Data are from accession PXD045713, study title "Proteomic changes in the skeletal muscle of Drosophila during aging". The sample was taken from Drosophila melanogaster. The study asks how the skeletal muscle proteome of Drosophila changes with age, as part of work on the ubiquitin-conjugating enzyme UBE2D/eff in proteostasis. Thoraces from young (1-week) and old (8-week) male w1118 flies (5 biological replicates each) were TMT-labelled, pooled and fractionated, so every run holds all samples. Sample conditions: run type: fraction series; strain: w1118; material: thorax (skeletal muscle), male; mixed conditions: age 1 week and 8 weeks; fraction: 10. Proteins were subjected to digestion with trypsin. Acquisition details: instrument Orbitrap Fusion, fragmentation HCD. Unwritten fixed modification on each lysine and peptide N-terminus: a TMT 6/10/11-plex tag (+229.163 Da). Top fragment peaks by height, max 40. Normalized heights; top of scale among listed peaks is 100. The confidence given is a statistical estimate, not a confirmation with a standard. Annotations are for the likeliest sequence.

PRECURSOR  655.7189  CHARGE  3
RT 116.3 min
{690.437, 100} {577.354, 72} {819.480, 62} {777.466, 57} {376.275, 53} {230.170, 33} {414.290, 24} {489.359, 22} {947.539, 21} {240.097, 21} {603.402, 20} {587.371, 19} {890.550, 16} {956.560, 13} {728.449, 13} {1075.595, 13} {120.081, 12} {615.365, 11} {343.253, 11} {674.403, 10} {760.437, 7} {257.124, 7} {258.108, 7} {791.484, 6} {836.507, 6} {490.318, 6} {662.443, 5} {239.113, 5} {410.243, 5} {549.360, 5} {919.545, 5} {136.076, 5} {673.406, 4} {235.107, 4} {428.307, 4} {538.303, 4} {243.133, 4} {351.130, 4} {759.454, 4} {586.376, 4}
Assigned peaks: y1 +K 376.28, y2 +L 489.36, y3 +N 603.40, y5 +SS 777.47, y6 +L 890.55, b1 +L 343.25, b2 +A 414.29, b3 +Y 577.35, b4 +L 690.44, b5 +E 819.48, b6 +Q 947.54, b7 +Q 1075.60, y3-NH3 586.38, y4-NH3 673.41, y5-H2O 759.45, y5-NH3 760.44, a3 549.36, a4 662.44, a5 791.48, a6 919.55, internal AY 235.11, internal EQ-H2O 240.10, internal LE 243.13, internal QQ 257.12, internal EQ 258.11, Imm-Y 136.08, tag ion 230.17
Proposed peptide: LAYLEQQLSSNLK (prob. 99%)
Calculated monoisotopic mass: 1964.1348 Da
Error: +0.0 ppm
Intensity explained: 84%
Backbone bonds with an ion: 11 of 12
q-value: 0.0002
Precursor neutral mass: 1964.135 Da
Stretches of unproven order: none